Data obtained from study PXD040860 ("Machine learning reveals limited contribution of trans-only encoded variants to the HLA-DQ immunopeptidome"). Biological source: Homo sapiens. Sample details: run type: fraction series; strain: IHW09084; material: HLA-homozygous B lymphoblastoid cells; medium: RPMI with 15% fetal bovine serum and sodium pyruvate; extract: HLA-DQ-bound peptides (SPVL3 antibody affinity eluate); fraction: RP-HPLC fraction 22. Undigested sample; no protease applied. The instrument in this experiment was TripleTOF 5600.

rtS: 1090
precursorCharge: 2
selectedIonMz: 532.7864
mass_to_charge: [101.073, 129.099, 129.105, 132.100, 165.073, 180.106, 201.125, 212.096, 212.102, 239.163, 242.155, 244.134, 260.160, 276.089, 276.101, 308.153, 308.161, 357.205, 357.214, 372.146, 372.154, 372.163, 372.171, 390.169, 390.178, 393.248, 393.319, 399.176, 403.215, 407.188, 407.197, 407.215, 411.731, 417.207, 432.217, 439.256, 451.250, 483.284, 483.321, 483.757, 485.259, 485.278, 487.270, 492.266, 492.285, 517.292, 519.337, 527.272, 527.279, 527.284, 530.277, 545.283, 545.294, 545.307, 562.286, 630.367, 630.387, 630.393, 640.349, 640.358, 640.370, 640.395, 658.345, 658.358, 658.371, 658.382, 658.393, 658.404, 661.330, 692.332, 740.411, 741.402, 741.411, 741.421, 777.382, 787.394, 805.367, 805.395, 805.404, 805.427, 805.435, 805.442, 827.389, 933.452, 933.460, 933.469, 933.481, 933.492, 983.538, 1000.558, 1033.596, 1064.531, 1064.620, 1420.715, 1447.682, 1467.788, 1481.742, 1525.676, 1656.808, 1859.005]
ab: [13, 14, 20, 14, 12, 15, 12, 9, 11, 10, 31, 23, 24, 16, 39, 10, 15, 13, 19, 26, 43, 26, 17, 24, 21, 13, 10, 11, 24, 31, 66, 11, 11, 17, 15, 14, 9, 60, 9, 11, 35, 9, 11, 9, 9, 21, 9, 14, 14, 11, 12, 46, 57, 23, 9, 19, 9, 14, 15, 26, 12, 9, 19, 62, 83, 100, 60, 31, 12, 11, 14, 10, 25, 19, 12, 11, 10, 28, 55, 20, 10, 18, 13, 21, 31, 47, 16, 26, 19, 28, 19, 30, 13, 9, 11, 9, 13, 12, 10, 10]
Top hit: KDSTLIM(+15.99)QL - 0.99
Monoisotopic mass: 1063.5583 Da | Explained intensity: 24% | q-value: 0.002 | Measured neutral mass: 1063.558 Da | Order not shown by the fragments: K1-D2, S3-T4
Labelled peaks: 132.100 is y1, 244.134 is b2, 260.160 is y2, 390.169 is y3-NH3, 403.215 is b7++, 407.197 is y3, 432.217 is b4, 527.284 is b5-H2O, 545.294 is b5, 630.387 is a6, 640.370 is b6-H2O, 658.382 is b6, 741.411 is b7-CH4SO, 787.394 is b7-H2O, 805.404 is b7, 933.469 is b8